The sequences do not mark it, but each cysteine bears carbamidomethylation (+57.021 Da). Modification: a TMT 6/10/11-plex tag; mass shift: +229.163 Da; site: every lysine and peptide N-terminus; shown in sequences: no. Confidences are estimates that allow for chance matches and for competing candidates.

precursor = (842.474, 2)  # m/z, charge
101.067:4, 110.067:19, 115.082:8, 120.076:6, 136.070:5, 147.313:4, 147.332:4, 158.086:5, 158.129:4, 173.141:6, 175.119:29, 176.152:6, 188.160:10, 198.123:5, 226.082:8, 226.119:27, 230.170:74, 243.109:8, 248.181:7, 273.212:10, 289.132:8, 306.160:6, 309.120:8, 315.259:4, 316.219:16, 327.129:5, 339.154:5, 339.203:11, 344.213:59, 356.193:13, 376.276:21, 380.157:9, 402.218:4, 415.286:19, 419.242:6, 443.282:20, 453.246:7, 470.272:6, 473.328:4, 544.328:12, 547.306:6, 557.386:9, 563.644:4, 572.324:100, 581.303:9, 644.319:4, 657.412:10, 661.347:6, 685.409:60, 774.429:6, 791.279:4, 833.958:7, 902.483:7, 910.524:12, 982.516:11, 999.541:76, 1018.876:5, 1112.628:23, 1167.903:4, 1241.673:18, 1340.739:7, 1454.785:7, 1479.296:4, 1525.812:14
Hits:
- NVEIPQLNQLMR [very strong, 99%]
PTMs: only the fixed ones | Formula: C70[13C]4H127N20[15N]O21S | Monoisotopic mass: 1682.9341 Da | Intensity explained: 76% | Cleavages seen: 11 of 11 | Protein match: MMS19 nucleotide excision repair protein homolog (MMS19, Q96T76) | Protein positions: 728-739 | Organism: Homo sapiens | Measured neutral mass: 1682.933 Da
Ions assigned: 175.12 is y1+, 198.12 is int(PQ-CO), 226.12 is int(PQ), 230.17 is cleaved tag, 243.11 is int(NQ), 289.13 is y2-NH3+, 306.16 is y2+, 316.22 is a1+, 339.20 is int(IPQ), 344.21 is b1+, 356.19 is int(QLN), 402.22 is y3-NH3+, 415.29 is a2+, 419.24 is y3+, 443.28 is b2+, 453.25 is int(PQLN), 544.33 is a3+, 547.31 is y4+, 572.32 is b3+, 581.30 is int(PQLNQ), 644.32 is y5-NH3+, 657.41 is a4+, 661.35 is y5+, 685.41 is b4+, 774.43 is y6+, 833.96 is parent-NH3++, 902.48 is y7+, 910.52 is b6+, 982.52 is y8-NH3+, 999.54 is y8+, 1112.63 is y9+, 1241.67 is y10+, 1340.74 is y11+

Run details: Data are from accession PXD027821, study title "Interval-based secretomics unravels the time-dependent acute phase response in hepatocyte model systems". The sample analysed here came from Homo sapiens. Recorded for this sample: material: secretome (cell culture supernatant). The peptides result from digestion with trypsin. MS/MS acquired on Q Exactive.